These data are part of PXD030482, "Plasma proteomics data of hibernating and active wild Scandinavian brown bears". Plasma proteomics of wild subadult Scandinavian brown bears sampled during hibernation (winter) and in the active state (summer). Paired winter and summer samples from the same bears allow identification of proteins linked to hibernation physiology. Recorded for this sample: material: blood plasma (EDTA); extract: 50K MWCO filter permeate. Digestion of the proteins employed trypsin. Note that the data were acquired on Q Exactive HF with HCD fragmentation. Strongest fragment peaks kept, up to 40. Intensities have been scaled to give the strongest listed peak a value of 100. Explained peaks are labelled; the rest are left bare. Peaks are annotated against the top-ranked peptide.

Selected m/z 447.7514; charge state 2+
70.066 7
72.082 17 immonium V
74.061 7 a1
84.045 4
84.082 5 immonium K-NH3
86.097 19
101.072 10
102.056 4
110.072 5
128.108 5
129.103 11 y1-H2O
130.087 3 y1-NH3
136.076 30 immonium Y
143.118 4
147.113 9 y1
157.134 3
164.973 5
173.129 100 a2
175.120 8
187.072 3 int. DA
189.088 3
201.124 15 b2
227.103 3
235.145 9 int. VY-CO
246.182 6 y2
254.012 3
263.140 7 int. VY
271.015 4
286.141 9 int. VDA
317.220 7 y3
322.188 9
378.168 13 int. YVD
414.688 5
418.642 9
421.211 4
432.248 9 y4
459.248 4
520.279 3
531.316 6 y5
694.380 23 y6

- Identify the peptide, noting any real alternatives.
  TVYVDAVK, firm, 99%